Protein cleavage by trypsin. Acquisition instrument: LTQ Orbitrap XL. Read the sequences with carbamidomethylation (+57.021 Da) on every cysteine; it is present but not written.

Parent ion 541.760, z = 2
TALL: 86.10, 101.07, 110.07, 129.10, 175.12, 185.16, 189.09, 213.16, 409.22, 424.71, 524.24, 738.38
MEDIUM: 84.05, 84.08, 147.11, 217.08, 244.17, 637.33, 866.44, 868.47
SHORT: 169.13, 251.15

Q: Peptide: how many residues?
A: It contains 9 residues.

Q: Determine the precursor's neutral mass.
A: Take the m/z, subtract 1.00728, multiply what remains by 2, and you get 1081.505 Da.

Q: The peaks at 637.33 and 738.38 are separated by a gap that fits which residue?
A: The spacing of 101.05 matches threonine (T), whose residue mass is 101.05.

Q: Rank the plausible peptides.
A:
1. SEQTLDAYR	0.99

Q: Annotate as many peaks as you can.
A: y1 (175.12); y3 (409.22); y4 (524.24); y5 (637.33); y6 (738.38); y7 (866.44); b2 (217.08); y7-H2O(2+) (424.71); a2 (189.09); imm. E-H2O (84.05); imm. L/I (86.10); imm. Q (101.07)